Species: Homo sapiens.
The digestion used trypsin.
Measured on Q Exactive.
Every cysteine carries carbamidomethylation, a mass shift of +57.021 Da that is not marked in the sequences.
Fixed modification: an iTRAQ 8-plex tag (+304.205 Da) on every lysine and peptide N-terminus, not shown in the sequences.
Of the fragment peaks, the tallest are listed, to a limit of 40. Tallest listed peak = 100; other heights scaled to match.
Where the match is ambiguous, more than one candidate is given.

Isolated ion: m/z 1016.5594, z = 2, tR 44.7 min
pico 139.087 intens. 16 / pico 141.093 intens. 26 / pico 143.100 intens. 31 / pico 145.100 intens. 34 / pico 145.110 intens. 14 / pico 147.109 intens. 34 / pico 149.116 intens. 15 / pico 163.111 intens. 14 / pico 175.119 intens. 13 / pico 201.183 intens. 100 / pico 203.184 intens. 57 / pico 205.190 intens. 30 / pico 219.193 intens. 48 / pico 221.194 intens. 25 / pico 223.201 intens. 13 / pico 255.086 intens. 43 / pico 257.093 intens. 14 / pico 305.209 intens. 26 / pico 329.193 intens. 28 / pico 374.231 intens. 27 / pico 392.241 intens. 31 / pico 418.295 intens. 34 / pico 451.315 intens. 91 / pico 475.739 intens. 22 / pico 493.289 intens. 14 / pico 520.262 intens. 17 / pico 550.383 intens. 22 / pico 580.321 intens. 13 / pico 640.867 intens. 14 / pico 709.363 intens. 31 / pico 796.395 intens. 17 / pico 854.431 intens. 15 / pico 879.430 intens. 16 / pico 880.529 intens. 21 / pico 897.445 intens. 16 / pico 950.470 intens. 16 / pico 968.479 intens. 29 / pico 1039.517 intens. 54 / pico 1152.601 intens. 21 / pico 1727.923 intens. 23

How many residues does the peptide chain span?
14 amino acid residues.

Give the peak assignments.
intact tag	305.209
b1	392.241
y1	451.315
b2	493.289
y2	550.383
b3	580.321
b4	709.363
b5	796.395
b6-H2O	879.430
y5	880.529
b6	897.445
b7-H2O	950.470
b7	968.479
b8	1039.517
b9	1152.601

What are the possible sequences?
{"STSESTAALGCLVK": 0.99}

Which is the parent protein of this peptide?
Immunoglobulin heavy constant gamma 2 (IGHG2, P01859), residues 17 to 30; the same sequence is also encoded elsewhere (other genes: 1).

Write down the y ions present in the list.
y1, y2 and y5.

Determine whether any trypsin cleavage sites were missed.
None present.